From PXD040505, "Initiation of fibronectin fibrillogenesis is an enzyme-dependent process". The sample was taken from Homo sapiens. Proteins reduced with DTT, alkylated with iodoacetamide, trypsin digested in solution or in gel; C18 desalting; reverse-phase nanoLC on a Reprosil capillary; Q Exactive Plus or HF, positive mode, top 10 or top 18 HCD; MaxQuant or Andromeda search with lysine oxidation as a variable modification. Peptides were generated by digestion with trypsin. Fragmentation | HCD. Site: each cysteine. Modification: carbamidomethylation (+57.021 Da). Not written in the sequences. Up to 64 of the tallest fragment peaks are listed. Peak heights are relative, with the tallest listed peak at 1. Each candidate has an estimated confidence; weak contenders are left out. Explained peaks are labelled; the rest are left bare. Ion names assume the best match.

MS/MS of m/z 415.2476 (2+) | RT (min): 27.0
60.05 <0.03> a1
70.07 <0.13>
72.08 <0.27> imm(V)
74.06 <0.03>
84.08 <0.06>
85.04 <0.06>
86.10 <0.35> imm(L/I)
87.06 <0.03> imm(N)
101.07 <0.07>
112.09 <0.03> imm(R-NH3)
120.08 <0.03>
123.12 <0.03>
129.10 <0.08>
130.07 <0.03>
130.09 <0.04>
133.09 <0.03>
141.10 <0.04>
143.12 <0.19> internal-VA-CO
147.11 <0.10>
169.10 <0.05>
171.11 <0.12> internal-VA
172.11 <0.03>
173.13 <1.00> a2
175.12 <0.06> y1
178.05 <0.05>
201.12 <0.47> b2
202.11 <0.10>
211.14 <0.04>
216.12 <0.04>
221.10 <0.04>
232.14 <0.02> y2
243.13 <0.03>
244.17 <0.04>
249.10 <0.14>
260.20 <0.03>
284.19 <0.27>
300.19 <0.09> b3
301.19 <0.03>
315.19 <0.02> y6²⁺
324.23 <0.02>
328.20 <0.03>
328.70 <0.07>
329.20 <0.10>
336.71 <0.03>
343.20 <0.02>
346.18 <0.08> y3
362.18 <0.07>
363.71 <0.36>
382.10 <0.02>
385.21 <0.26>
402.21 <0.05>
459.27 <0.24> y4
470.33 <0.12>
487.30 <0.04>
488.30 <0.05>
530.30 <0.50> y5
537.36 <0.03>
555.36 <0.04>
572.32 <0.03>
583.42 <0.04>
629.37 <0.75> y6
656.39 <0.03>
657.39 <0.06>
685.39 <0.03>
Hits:
1) SIVALNGR, probability 99%
Molecular formula: C35H64N12O11; Calculated mass: 828.4818 Da; Mass error: -1.3 ppm; Cleavages seen: 6 of 7; From protein: Fibronectin (FN1, P02751); Organism: Homo sapiens; Measured neutral mass: 828.481 Da; Specificity: one end was not made by the enzyme